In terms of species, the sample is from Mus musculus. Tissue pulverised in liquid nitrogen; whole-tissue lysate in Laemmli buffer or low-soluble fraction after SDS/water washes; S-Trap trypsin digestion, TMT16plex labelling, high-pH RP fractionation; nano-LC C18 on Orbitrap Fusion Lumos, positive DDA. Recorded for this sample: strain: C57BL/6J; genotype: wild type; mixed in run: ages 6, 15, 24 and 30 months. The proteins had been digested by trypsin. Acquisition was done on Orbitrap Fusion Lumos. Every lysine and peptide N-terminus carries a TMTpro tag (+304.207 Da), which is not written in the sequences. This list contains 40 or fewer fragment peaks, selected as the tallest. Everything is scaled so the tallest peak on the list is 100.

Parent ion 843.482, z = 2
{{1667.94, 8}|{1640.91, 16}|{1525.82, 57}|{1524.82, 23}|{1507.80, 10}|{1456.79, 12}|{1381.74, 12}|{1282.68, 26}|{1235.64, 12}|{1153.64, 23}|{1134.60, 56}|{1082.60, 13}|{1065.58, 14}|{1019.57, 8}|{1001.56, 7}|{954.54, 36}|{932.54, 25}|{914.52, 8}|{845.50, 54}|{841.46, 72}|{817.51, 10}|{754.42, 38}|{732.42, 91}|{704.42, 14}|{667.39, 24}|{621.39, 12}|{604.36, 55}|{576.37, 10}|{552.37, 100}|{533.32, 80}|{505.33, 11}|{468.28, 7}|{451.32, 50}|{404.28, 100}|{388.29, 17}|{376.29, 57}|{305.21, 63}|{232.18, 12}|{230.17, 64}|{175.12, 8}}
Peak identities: y1 (451.32) | y2 (552.37) | y3 (667.39) | y4 (754.42) | y5 (841.46) | y6 (954.54) | y7 (1082.60) | y8 (1153.64) | y9 (1282.68) | b1 (404.28) | b2 (533.32) | b3 (604.36) | b4 (732.42) | b5 (845.50) | b6 (932.54) | b7 (1019.57) | b8 (1134.60) | b9 (1235.64) | y7-17 (1065.58) | b6-18 (914.52) | b7-18 (1001.56) | a1 (376.29) | a2 (505.33) | a3 (576.37) | a4 (704.42) | a5 (817.51) | intact tag (305.21)
Sequence: VEAQLSSDTK (very high, 99%)
Calculated mass: 1684.9493 Da
Share of listed intensity explained: 80%
Bond coverage: 9 of 9
Protein's organism: Mus musculus
Stretches of unproven order: none